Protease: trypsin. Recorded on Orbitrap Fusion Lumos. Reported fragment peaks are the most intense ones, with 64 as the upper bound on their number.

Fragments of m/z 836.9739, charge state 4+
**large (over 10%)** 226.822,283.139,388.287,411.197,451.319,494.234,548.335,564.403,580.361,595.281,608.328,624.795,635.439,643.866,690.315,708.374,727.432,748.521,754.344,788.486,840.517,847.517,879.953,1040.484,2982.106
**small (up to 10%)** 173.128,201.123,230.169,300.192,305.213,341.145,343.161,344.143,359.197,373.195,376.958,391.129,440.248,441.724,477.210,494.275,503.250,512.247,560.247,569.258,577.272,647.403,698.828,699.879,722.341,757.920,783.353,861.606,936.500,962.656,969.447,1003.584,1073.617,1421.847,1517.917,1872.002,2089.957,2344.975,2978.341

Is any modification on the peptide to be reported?
Yes, modified as follows: a TMTpro tag on K5 and a TMTpro tag on K25.

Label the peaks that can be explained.
173.128 [a2], 201.123 [b2], 283.139 [internal PGQ], 300.192 [b3], 305.213 [tag ion], 341.145 [internal PEN], 343.161 [internal ENV], 344.143 [internal EVD], 411.197 [internal PGQQ], 451.319 [y1], 512.247 [internal PGQQT], 548.335 [internal DK[+304.2071]], 564.403 [y2], 569.258 [internal PENVE], 635.439 [y3], 643.866 [b9++], 647.403 [internal VDK[+304.2071]], 699.879 [b10-NH3++], 748.521 [y4], 757.920 [b11++], 847.517 [b5], 861.606 [y5], 879.953 [b13++], 936.500 [b14++], 962.656 [y6], 1073.617 [b7], 1872.002 [b14]

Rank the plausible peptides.
SLVDK[+304.2071]PENVEVDEIPGQQTTLLALK[+304.2071]
Estimated probability: 0.99

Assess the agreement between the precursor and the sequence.
Using the theoretical m/z of 836.9757, one obtains an error of -2.1 ppm.

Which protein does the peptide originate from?
RNA-binding protein KhpA (khpA, Q6ML95), residues 18 to 42.

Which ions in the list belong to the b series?
b2, b3, b5, b7, b9, b11, b13 and b14.

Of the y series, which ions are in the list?
y1, y2, y3, y4, y5 and y6.